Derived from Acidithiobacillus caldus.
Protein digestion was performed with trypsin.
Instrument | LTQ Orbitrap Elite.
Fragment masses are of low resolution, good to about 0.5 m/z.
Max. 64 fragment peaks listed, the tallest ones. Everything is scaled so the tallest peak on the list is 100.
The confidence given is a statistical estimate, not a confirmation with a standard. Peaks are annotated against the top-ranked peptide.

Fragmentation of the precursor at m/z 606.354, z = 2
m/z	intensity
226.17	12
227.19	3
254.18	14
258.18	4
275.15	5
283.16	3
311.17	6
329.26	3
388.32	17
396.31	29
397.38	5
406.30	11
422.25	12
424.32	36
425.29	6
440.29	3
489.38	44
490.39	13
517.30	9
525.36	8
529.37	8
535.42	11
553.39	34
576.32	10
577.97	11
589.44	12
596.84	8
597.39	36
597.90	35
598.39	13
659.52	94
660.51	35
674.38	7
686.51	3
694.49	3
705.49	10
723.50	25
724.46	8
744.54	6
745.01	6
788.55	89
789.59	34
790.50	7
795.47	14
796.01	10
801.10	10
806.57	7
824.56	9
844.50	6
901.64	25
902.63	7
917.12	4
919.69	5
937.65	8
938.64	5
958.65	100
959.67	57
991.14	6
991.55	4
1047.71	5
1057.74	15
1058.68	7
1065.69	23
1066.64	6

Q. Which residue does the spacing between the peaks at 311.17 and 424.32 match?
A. The difference is 113.15, which corresponds to leucine or isoleucine (L/I), residue mass 113.08.

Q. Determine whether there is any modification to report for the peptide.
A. No modifications to list.

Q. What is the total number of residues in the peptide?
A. Residue count: 12.

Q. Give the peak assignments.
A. 275.15 = y_2 +QK; 388.32 = y_3 +L; 489.38 = y_4 +T; 659.52 = y_6 +GL; 788.55 = y_7 +E; 901.64 = y_8 +L; 958.65 = y_9 +G; 1057.74 = y_10 +V; 529.37 = y_10++; 577.97 = y_11++ +P; 254.18 = b_3 +GPV; 311.17 = b_4 +G; 424.32 = b_5 +L; 553.39 = b_6 +E; 723.50 = b_8 +GL; 824.56 = b_9 +T; 937.65 = b_10 +L; 1065.69 = b_11 +Q; 258.18 = y_2-NH3; 406.30 = b_5-H2O; 535.42 = b_6-H2O; 705.49 = b_8-H2O; 806.57 = b_9-H2O; 919.69 = b_10-H2O; 1047.71 = b_11-H2O; 226.17 = a_3; 396.31 = a_5; 525.36 = a_6; 597.39 = precursor-H2O++; 425.29 = b_5 isotope; 490.39 = y_4 isotope; 660.51 = y_6 isotope; 724.46 = b_8 isotope; 789.59 = y_7 isotope; 902.63 = y_8 isotope; 938.64 = b_10 isotope; 959.67 = y_9 isotope; 1058.68 = y_10 isotope; 1066.64 = b_11 isotope

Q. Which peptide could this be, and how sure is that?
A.
- GPVGLEGLTLQK (prob. 99%)

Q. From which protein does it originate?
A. Gamma-glutamyl phosphate reductase (proA, A0A1E7YMQ7), residues 398 to 409 (not unique: other genes encoding it, 1).